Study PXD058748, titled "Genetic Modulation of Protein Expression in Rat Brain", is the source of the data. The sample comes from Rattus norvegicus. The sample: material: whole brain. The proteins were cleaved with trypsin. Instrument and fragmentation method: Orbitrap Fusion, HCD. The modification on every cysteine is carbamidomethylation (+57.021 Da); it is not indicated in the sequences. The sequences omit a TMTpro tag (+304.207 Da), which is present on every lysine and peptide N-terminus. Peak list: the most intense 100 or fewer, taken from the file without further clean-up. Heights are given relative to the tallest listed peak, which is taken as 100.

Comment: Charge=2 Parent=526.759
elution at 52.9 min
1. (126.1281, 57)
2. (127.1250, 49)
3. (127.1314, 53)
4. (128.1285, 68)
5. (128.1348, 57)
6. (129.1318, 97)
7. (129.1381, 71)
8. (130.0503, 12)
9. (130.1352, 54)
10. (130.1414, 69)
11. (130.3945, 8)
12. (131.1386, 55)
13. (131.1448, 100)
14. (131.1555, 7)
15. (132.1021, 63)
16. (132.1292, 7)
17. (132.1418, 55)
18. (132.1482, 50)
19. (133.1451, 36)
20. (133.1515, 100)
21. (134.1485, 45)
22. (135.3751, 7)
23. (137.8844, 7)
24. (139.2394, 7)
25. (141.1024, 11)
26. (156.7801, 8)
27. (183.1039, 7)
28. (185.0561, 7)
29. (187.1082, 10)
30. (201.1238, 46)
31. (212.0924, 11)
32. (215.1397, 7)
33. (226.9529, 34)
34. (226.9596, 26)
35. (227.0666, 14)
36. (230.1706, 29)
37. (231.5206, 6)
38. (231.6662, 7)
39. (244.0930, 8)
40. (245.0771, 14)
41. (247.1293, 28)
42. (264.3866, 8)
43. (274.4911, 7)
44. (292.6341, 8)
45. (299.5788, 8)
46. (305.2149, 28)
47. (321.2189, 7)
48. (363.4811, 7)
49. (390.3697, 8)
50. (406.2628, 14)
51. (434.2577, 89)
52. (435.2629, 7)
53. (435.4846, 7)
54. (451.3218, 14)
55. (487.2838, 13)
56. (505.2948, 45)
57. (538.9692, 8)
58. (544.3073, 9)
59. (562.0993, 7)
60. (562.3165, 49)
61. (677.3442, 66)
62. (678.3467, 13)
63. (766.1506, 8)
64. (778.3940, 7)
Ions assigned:
y2: 247.1293
b1: 434.2577
b2: 505.2948
b3: 562.3165
b4: 677.3442
b2-H2O: 487.2838
b3-H2O: 544.3073
a1: 406.2628
internal-DE-H2O: 227.0666
internal-AGD: 244.0930
internal-DE: 245.0771
intact tag: 305.2149
reporter ion: 126.1281
reporter ion: 127.1250
reporter ion: 127.1314
reporter ion: 128.1285
reporter ion: 128.1348
reporter ion: 129.1318
reporter ion: 129.1381
reporter ion: 130.1352
reporter ion: 130.1414
reporter ion: 131.1386
reporter ion: 131.1448
reporter ion: 132.1418
reporter ion: 132.1482
reporter ion: 133.1451
reporter ion: 133.1515
reporter ion: 134.1485
b1 isotope: 435.2629
b4 isotope: 678.3467
Match: EAGDEDI
Reliability: 0.90
Formula: C37[13C]7H70N8[15N]2O19
Calculated mass: 1051.4994 Da
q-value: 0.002
Protein match: Protein delta homolog 1 (Dlk1, O70534)
Organism: Rattus norvegicus
Neutral mass: 1051.503 Da